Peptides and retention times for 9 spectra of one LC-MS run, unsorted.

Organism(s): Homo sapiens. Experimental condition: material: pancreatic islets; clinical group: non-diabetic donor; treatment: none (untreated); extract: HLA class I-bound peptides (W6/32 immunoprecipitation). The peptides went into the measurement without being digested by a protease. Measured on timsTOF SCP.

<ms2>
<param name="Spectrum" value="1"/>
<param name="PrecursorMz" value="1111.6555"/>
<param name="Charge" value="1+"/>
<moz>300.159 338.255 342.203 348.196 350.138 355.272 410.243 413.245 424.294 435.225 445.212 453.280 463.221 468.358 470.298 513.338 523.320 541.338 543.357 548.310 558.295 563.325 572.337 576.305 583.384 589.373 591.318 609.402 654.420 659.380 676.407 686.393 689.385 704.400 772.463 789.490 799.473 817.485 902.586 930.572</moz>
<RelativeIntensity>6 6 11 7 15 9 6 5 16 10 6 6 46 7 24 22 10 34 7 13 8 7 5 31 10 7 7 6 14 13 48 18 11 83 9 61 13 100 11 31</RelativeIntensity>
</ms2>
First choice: KLLDAYLLY 0.99
Peak labels: 817.485 = b7; 704.400 = b6; 789.490 = a7; 676.407 = a6; 463.221 = int(LDAY); 541.338 = b5; 930.572 = b8; 470.298 = b4; 513.338 = a5; 686.393 = b6-H2O; 350.138 = int(DAY); 799.473 = b7-H2O; 342.203 = int(LLD); 902.586 = a8; 523.320 = b5-H2O; 355.272 = b3; 348.196 = int(AYL); 300.159 = int(LDA); 413.245 = int(LLDA)
RT (min): 58.8

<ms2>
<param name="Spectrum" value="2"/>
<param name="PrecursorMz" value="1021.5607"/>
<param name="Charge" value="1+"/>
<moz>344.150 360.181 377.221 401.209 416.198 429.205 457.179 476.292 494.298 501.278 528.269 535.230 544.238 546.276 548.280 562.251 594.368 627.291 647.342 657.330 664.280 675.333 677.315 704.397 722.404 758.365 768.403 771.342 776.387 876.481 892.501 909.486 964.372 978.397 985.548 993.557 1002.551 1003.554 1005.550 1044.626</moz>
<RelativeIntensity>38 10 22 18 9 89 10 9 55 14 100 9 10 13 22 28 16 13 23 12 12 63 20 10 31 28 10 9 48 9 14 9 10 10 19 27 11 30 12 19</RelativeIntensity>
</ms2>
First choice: ALDEVFTKV 0.99
Peak labels: 528.269 = b5; 429.205 = b4; 675.333 = b6; 494.298 = y4; 776.387 = b7; 344.150 = int(DEV); 722.404 = y6; 1003.554 = precursor-H2O; 758.365 = b7-H2O; 647.342 = a6; 377.221 = int(FTK); 401.209 = a4; 657.330 = b6-H2O; 704.397 = y6-H2O; 476.292 = y4-H2O
RT (min): 45.5

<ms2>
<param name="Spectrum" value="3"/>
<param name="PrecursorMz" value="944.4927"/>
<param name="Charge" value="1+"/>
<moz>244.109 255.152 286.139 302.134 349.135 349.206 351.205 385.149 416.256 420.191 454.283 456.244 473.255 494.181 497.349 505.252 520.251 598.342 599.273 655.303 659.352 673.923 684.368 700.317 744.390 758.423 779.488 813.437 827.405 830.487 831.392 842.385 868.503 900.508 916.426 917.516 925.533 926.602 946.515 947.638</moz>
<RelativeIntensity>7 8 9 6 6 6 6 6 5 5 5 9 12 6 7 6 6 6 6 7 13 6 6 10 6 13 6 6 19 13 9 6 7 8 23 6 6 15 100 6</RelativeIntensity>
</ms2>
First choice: DAVVSFAHV 0.99
Peak labels: 827.405 = b8; 659.352 = y6; 758.423 = y7; 473.255 = y4; 286.139 = b3; 255.152 = y2
RT (min): 43.5

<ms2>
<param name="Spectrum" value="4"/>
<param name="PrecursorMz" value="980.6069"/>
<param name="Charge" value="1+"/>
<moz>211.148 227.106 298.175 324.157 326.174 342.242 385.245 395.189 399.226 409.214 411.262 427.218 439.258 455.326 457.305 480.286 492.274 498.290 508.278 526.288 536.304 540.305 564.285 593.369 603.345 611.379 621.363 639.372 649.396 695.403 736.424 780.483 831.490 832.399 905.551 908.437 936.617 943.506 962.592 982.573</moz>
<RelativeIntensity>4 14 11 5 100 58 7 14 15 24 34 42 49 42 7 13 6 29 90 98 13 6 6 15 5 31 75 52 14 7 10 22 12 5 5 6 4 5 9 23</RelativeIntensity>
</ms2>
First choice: SLPEVLPIL 0.99
Peak labels: 326.174 = int(PEV); 526.288 = b5; 508.278 = b5-H2O; 621.363 = b6-H2O; 342.242 = y3; 639.372 = b6; 439.258 = int(LPEV); 455.326 = y4; 427.218 = b4; 611.379 = a6; 498.290 = a5; 409.214 = b4-H2O; 780.483 = y7; 399.226 = a4; 227.106 = int(PE); 649.396 = int(PEVLPI); 536.304 = int(PEVLP); 831.490 = b8-H2O; 298.175 = b3; 736.424 = b7; 962.592 = precursor-H2O; 211.148 = int(LP)
RT (min): 71.9

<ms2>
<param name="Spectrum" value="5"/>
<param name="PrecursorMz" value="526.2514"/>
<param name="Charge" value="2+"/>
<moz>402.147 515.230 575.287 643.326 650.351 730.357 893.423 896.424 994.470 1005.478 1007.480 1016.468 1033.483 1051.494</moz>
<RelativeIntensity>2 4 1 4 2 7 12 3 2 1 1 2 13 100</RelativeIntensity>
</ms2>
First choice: GTYSKIMDH 0.99
Peak labels: 1051.494 = precursor; 893.423 = y7; 730.357 = y6; 643.326 = y5; 515.230 = y4; 896.424 = b8; 994.470 = y8; 650.351 = b6; 402.147 = y3
RT (min): 17.2

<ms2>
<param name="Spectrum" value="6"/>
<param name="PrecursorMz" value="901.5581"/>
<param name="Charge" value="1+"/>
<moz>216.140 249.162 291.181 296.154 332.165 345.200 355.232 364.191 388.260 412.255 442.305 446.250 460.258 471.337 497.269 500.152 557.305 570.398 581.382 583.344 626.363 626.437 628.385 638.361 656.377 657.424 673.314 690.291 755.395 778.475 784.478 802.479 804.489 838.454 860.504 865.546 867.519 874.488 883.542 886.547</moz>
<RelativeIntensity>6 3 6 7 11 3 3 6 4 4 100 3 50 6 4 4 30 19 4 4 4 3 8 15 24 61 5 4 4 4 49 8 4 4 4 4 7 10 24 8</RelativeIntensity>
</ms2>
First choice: PFSKPVKV 0.99
Peak labels: 442.305 = y4; 657.424 = y6; 460.258 = b4; 784.478 = b7; 557.305 = b5; 883.542 = precursor-H2O; 656.377 = b6; 570.398 = y5; 638.361 = b6-H2O; 332.165 = b3; 628.385 = a6; 412.255 = int(SKPV); 804.489 = y7
RT (min): 27.5

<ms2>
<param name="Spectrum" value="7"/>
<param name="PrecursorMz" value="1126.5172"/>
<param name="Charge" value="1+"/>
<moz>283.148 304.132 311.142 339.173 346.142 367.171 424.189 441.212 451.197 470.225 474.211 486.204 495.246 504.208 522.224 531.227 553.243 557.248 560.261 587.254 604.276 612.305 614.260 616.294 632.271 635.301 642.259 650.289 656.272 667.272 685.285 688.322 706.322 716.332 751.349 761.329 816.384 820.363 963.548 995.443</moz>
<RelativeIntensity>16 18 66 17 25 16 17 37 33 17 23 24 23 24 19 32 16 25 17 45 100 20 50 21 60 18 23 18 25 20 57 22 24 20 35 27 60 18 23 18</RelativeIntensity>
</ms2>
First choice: YFYGTFSEL 0.99
Peak labels: 604.276 = a5; 311.142 = b2; 632.271 = b5; 816.384 = y7; 614.260 = b5-H2O; 531.227 = b4; 761.329 = b6-H2O; 474.211 = b3; 495.246 = y4; 995.443 = b8; 635.301 = y6-H2O; 283.148 = a2
RT (min): 62.5

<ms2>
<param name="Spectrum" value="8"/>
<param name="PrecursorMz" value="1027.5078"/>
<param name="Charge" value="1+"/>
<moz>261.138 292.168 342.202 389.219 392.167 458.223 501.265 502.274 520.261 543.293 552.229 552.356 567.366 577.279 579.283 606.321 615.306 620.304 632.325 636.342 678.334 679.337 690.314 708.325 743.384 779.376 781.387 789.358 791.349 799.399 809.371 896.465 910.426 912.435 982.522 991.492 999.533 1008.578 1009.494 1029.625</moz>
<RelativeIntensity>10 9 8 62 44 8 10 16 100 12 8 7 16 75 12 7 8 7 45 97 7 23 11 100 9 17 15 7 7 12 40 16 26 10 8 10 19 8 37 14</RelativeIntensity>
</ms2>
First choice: MPYKGMTTV 0.99
Peak labels: 520.261 = b4; 708.325 = b6; 636.342 = y6; 577.279 = b5; 389.219 = int(PYK); 392.167 = b3; 809.371 = b7; 1009.494 = precursor-H2O; 910.426 = b8; 896.465 = y8; 781.387 = y7-H2O; 799.399 = y7; 690.314 = b6-H2O; 292.168 = int(YK); 791.349 = b7-H2O; 678.334 = int(PYKGMT)
RT (min): 29.0

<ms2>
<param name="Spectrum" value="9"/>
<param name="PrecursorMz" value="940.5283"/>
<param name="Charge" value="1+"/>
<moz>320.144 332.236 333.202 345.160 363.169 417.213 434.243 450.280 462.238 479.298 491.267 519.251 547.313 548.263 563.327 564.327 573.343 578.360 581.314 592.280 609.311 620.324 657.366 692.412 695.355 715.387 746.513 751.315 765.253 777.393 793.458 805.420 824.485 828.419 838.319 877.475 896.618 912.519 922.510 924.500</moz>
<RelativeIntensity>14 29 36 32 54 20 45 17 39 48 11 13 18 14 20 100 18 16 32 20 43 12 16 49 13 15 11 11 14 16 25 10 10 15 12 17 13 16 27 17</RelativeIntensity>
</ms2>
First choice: FTNVFGKK 0.99
Peak labels: 363.169 = b3; 692.412 = y6; 479.298 = y4; 434.243 = a4; 609.311 = b5; 462.238 = b4; 581.314 = a5; 332.236 = y3; 922.510 = precursor-H2O; 793.458 = y7; 592.280 = b5-NH3; 578.360 = y5; 777.393 = b7-NH3
RT (min): 28.1